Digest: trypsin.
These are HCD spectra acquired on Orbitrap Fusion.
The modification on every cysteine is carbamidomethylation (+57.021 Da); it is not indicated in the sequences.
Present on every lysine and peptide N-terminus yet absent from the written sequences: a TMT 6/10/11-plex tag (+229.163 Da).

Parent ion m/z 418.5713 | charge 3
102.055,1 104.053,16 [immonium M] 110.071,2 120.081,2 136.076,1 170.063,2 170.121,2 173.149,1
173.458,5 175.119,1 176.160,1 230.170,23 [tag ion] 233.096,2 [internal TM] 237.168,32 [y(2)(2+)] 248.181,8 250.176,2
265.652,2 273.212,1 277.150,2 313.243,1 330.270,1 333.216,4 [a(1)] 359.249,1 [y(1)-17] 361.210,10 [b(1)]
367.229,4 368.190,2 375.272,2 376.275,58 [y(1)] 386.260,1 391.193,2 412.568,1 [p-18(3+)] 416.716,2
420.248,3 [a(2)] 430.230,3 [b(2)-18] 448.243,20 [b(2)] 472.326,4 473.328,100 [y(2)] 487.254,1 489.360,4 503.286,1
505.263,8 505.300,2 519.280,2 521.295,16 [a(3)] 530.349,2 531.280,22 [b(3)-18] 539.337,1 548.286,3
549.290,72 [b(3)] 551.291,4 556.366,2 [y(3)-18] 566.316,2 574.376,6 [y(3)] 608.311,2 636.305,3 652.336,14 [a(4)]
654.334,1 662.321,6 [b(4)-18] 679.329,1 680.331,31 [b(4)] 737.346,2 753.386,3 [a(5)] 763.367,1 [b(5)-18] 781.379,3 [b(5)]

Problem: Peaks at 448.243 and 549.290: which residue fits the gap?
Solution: The gap is 101.047, which matches threonine (T), residue mass 101.048.

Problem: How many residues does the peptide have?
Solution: It contains 7 residues.

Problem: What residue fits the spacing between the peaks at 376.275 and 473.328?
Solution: Gap of 97.053 observed, consistent with residue mass 97.053 for proline (P).

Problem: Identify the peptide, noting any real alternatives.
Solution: MSTMTPK - 0.99

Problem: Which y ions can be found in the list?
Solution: y1, y2 and y3.

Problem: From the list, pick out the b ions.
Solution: b1, b2, b3, b4 and b5.

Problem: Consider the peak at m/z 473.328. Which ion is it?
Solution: For m/z 473.328, the assignment is y(2): the last 2 residues (PK), charge 1+.